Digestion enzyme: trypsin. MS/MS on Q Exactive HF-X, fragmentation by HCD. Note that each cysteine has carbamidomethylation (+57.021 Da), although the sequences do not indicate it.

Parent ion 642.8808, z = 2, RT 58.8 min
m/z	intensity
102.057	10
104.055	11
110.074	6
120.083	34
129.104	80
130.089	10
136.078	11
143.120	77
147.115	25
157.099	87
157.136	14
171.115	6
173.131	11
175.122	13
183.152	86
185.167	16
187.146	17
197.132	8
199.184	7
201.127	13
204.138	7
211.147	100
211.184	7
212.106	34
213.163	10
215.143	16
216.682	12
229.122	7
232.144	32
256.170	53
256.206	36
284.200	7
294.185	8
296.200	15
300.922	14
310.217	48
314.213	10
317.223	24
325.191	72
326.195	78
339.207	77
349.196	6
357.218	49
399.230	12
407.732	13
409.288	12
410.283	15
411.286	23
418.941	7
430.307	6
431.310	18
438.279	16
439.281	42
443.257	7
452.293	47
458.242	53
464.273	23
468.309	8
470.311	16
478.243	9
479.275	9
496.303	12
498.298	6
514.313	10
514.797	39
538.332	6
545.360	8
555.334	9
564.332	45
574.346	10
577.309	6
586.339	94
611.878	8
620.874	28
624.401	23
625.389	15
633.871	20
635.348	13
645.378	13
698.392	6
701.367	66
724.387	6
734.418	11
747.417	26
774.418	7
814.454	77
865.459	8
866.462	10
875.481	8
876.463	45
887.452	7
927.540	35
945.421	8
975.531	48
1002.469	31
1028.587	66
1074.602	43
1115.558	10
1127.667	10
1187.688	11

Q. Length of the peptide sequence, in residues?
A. Length: 12 residues.

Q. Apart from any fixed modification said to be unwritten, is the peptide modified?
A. No.

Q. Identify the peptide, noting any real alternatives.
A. PLVVEGLVEAMK
Estimated confidence: fairly confident

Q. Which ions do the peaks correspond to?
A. {"b2": 211.147, "a2": 183.152, "y1-H2O": 129.104, "b3": 310.217, "y9": 975.531, "y8": 876.463, "y10": 1074.602, "y7": 747.417, "y1": 147.115, "p-H2O++": 633.871, "VEGL internal": 399.230, "b4": 409.288, "y11": 1187.688, "imm(M)": 104.055, "y1-NH3": 130.089, "imm(E)": 102.057, "y4": 478.243, "b5": 538.332, "y3": 349.196, "y5": 577.309}

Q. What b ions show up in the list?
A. b2, b3, b4 and b5.

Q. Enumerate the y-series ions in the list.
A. y1, y3, y4, y5, y7, y8, y9, y10 and y11.

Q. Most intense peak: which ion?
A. The signal at m/z 211.147 is annotated b2: the first 2 residues (PL), charge 1+.

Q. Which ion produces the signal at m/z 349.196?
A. mz=349.196; ion=y3; description=the last 3 residues (AMK), charge 1+